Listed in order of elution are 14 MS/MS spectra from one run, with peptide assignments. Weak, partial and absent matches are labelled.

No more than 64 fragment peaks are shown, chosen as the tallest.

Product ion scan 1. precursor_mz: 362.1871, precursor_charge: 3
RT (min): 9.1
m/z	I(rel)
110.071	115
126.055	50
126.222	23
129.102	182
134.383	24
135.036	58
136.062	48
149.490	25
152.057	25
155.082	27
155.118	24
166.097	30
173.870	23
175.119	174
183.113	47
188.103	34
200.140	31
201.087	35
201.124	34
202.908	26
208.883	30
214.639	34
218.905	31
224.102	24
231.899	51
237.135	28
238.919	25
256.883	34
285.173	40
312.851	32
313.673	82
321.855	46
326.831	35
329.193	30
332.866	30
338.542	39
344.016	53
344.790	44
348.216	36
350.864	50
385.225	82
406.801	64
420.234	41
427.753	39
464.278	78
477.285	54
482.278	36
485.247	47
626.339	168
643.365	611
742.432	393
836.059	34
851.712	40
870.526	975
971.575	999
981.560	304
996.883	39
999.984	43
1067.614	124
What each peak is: none made
First choice: no confident match
Measured neutral mass: 1083.539 Da

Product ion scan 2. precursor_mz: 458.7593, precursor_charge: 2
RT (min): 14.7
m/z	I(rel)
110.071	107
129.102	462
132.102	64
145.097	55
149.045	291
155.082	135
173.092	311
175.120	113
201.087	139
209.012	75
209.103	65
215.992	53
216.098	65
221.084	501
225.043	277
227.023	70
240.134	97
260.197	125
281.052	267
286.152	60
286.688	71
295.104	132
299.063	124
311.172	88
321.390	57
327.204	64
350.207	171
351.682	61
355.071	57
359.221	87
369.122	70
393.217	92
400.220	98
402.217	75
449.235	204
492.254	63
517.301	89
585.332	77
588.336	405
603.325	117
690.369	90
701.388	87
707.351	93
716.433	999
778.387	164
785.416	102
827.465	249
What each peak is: 132.102 [y1], 517.301 [y5], 588.336 [y6], 716.433 [y7], 201.087 [b2], 400.220 [b4], 785.416 [b8], 350.207 [y7-NH3++], 827.465 [y8-H2O], 311.172 [b3-H2O], 173.092 [a2]
First choice: AEKAKAGEL
Confidence: 80%
Not ruled out: other 20%
Measured neutral mass: 915.504 Da

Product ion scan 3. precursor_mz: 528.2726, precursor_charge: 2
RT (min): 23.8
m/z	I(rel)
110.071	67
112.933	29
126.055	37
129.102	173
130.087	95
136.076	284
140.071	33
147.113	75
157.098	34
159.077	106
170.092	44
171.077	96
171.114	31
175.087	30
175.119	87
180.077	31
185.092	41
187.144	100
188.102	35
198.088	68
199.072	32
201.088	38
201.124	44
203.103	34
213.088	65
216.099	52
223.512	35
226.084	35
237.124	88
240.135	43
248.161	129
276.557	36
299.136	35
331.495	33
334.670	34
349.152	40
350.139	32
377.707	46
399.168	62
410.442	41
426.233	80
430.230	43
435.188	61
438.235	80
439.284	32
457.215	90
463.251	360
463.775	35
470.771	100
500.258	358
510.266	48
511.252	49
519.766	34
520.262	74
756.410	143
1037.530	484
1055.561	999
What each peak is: none made
First choice: no confident match
Measured neutral mass: 1054.531 Da

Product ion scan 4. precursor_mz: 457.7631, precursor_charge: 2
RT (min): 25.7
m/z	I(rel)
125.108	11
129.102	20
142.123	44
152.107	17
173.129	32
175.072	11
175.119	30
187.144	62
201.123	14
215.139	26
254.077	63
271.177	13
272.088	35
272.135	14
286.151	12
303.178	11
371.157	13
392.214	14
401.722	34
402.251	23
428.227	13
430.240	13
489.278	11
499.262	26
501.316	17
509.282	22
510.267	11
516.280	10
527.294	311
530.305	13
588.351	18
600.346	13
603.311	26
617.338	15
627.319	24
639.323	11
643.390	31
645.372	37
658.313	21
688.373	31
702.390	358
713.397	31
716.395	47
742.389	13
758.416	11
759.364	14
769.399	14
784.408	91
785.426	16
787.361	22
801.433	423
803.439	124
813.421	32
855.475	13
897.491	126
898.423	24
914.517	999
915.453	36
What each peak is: 643.390 [y6], 758.416 [y7], 272.135 [b2], 428.227 [b4], 499.262 [b5], 627.319 [b6], 392.214 [b7++], 271.177 [y2-NH3], 914.517 [precursor]
First choice: RDGVAQRL
Confidence: 55%
Not ruled out: RDVQGALR 30%
The evidence is split between these peptides.
Measured neutral mass: 913.512 Da

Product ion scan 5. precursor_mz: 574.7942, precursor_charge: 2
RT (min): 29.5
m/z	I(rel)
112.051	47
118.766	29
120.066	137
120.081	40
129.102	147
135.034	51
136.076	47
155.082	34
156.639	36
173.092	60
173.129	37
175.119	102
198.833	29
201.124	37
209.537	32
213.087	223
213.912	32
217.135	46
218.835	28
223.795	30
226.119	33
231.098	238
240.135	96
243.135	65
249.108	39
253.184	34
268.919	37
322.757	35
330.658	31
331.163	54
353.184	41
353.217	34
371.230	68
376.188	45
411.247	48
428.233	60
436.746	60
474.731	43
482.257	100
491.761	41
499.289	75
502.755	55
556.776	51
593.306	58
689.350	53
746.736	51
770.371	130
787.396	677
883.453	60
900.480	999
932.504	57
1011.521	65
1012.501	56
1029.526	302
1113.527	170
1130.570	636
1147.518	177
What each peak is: 120.066 [y1], 249.108 [y2], 371.230 [b3], 499.289 [b4], 787.396 [b7], 900.480 [b8], 1029.526 [b9], 231.098 [y2-H2O], 240.135 [b2-H2O], 353.217 [b3-H2O], 482.257 [b4-NH3], 770.371 [b7-NH3], 883.453 [b8-NH3], 1011.521 [b9-H2O], 1012.501 [b9-NH3], 243.135 [internal-EI]
First choice: KEIQSSNLET
Confidence: 95%
Organism: Homo sapiens | Measured neutral mass: 1147.574 Da

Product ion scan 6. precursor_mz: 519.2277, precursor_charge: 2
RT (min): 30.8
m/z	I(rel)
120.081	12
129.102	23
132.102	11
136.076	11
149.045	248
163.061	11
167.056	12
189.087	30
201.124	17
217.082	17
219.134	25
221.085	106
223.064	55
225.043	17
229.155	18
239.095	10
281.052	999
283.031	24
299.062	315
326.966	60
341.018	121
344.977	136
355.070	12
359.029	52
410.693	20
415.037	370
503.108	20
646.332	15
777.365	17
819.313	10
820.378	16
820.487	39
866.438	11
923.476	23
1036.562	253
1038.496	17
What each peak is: 132.102 [y1], 219.134 [y2], 777.365 [y7], 819.313 [b7], 201.124 [y2-H2O]
First choice: MEKEDGESL
Confidence: 70%
Not ruled out: other 30%
Measured neutral mass: 1036.441 Da

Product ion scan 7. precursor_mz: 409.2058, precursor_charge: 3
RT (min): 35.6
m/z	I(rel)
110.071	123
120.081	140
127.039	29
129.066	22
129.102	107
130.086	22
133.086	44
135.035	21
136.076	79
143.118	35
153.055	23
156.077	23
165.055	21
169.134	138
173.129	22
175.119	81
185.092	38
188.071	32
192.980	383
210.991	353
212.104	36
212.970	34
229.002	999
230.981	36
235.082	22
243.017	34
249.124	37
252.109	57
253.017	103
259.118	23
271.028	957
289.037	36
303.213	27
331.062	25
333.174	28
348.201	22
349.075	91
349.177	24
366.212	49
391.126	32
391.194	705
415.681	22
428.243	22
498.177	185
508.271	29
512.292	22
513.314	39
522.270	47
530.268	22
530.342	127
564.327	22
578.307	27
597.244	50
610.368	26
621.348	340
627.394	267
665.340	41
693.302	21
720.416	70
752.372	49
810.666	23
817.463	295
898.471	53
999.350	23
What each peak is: none made
First choice: not identified
Measured neutral mass: 1224.596 Da

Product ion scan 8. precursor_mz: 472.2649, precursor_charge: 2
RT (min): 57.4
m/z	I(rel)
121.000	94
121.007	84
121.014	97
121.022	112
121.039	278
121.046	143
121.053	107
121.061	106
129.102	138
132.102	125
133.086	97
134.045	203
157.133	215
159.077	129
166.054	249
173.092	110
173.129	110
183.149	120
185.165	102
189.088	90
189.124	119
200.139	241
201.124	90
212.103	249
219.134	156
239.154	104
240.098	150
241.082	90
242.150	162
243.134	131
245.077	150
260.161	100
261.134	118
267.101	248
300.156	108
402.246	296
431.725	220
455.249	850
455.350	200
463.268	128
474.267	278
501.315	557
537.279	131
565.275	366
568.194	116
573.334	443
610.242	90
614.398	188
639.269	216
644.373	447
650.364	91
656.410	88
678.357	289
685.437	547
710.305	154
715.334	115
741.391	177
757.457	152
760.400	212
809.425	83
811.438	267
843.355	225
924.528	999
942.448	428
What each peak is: 132.102 [y1], 474.267 [y4], 573.334 [y5], 644.373 [y6], 757.457 [y7], 300.156 [b3], 243.134 [y2-H2O], 159.077 [a2]
First choice: GELAVGREI
Confidence: 90%
Organism: Homo sapiens | Measured neutral mass: 942.515 Da

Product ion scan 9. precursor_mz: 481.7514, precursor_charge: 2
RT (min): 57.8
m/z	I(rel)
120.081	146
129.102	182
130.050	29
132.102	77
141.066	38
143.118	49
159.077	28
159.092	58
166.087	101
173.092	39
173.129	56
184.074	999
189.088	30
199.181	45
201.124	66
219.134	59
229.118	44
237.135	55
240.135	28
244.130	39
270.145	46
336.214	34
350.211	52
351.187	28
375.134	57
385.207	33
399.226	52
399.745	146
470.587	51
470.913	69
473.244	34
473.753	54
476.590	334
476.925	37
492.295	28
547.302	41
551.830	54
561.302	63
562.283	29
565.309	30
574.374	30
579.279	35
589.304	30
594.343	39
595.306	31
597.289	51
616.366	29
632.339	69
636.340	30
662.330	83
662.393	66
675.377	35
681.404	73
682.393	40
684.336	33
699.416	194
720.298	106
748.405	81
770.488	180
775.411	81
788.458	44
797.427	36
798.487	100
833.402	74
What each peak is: 132.102 [y1], 219.134 [y2], 595.306 [y5], 240.135 [b3], 597.289 [b7], 201.124 [y2-H2O], 579.279 [b7-H2O], 473.244 [precursor-NH3++], 120.081 [Imm-F]
First choice: APAGAQTFSL
Confidence: 35%
Not ruled out: KDASGQPIF 25%; other 40%
The evidence is split between these peptides.
Measured neutral mass: 961.488 Da

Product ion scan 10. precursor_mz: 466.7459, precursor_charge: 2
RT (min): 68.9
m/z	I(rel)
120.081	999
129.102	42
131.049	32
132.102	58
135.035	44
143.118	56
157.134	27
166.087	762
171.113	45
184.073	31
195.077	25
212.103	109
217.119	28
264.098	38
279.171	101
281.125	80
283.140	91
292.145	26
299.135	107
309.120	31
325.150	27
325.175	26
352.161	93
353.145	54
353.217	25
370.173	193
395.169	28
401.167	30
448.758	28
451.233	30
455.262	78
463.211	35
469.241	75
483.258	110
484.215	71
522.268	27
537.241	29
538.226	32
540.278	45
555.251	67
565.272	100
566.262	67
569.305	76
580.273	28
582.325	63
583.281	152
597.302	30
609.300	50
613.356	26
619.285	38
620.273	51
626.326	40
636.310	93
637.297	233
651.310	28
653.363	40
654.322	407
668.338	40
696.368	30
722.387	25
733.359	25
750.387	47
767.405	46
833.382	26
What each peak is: 166.087 [y1], 279.171 [y2], 171.113 [b2], 483.258 [b5], 540.278 [b6], 654.322 [b7], 767.405 [b8], 522.268 [b6-H2O], 636.310 [b7-H2O], 637.297 [b7-NH3], 143.118 [a2], 455.262 [a5], 626.326 [a7], 370.173 [internal-QSPG], 120.081 [Imm-F]
First choice: GLQSPGNIF
Confidence: 85%
Not ruled out: VANPNSAIF 5%
The evidence is split between these peptides.
Organism: Homo sapiens | Measured neutral mass: 931.477 Da

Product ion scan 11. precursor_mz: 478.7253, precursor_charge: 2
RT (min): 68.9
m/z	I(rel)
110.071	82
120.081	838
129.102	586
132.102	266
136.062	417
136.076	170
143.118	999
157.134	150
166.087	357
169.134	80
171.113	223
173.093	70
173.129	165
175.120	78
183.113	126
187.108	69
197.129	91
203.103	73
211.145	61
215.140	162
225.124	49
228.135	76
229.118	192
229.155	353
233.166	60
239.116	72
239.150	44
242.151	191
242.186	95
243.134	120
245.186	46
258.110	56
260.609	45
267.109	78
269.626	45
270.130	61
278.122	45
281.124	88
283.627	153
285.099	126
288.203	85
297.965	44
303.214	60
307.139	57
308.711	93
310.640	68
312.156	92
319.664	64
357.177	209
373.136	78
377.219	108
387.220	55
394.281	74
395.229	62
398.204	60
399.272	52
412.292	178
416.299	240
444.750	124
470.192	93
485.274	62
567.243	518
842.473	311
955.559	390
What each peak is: none made
First choice: unidentified
Measured neutral mass: 955.436 Da

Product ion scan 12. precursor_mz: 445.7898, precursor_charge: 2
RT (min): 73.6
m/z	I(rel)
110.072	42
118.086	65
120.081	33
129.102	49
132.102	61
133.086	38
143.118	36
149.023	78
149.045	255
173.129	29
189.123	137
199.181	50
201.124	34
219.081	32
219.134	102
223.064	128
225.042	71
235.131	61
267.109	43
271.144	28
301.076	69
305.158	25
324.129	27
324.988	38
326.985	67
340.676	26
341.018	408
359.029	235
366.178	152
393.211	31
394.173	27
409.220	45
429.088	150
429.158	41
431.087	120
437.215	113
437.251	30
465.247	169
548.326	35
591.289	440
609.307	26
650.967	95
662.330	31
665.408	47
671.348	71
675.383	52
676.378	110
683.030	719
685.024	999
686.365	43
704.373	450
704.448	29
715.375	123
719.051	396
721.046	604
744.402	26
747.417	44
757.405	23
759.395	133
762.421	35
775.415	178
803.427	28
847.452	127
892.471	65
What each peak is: none made
First choice: no confident match
Measured neutral mass: 889.565 Da
Seems to contain ions of: HEGLPGLAV, 2+, precursor 446.75. Ions: 118.086 [y1], 189.123 [y2], 267.109 [b2], 324.129 [b3], 437.215 [b4], 591.289 [b6], 704.373 [b7], 775.415 [b8]

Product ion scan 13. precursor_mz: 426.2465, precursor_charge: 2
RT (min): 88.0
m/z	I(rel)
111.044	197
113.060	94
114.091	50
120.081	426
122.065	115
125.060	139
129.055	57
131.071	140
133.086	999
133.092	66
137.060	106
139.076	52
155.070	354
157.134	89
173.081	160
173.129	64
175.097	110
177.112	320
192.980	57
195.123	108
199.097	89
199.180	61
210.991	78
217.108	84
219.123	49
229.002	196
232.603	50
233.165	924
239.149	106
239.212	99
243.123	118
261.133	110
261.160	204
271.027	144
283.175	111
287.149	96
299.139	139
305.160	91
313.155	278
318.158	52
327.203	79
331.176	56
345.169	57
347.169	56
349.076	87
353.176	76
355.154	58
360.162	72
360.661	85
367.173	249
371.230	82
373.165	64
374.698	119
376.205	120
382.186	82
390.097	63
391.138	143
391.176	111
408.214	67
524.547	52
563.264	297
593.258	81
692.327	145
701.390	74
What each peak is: none made
First choice: unassigned
Measured neutral mass: 850.478 Da

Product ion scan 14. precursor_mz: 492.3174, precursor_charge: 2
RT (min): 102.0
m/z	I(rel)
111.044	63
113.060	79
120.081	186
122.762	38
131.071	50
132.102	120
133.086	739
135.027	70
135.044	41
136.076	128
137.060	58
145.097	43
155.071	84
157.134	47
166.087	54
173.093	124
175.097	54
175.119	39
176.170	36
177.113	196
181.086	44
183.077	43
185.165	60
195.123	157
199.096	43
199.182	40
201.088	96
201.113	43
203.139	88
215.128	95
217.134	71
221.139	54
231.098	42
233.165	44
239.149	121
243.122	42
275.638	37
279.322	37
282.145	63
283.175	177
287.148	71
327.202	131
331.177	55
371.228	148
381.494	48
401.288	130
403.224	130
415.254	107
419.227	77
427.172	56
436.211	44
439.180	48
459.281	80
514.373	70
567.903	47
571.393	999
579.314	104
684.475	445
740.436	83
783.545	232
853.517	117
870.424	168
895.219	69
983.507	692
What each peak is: 175.119 [y1], 401.288 [y3], 514.373 [y4], 571.393 [y5], 684.475 [y6], 783.545 [y7], 201.088 [b2], 183.077 [b2-H2O], 282.145 [b3-H2O], 173.093 [a2]
First choice: AEVLGLILR
Confidence: 99%
Organism: Homo sapiens | Measured neutral mass: 982.620 Da

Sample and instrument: Organism(s): Homo sapiens. Sample details: material: primary tumor tissue (colon); clinical group: colorectal adenocarcinoma; extract: HLA class I peptides (W6/32 immunoprecipitation). The peptides under study were measured in the absence of a protease digestion step. Instrument used: Orbitrap Ascend.